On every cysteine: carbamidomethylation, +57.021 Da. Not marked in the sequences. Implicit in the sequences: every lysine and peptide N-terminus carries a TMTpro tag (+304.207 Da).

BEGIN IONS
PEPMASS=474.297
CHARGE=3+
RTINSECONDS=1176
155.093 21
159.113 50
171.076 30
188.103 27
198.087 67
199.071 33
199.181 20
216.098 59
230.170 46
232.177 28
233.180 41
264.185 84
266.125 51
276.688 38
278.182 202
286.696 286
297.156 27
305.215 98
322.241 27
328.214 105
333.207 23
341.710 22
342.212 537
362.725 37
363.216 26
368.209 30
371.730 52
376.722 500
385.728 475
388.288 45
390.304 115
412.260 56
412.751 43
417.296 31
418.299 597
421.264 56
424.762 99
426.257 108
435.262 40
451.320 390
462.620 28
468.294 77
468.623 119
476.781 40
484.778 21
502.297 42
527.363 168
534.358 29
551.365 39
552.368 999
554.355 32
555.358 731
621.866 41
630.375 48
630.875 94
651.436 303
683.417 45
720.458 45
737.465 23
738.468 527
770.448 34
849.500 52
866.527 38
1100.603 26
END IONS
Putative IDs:
1. LHQSVTK (very high)
Monoisotopic mass: 1419.8695 Da
Bonds covered: 6 of 6
Protein: Conserved oligomeric Golgi complex subunit 5 (Cog5, Q8C0L8)
Location: 556-562
Stretches of unproven order: none
Fragment assignments: 188.103 int. QS-28, 198.087 int. QS-18, 216.098 int. QS, 266.125 int. HQ, 276.688 y2^2, 278.182 b2^2, 305.215 cleaved tag, 333.207 b3-18^2, 342.212 b3^2, 376.722 b4-18^2, 385.728 b4^2, 390.304 a1, 418.299 b1, 424.762 y5-18^2, 426.257 b5-18^2, 435.262 b5^2, 451.320 y1, 468.294 precursor-18^3, 468.623 precursor-17^3, 476.781 b6-18^2, 502.297 y6^2, 527.363 a2, 534.358 y2-18, 552.368 y2, 555.358 b2, 651.436 y3, 683.417 b3, 720.458 y4-18, 738.468 y4, 770.448 b4, 849.500 y5-17, 866.527 y5

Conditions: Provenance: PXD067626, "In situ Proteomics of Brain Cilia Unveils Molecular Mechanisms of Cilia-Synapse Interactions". This one is from Mus musculus. Sample details: extract: streptavidin-enriched biotinylated proteins; fraction: fraction 9. The digestion used trypsin. Fragmentation mode: HCD.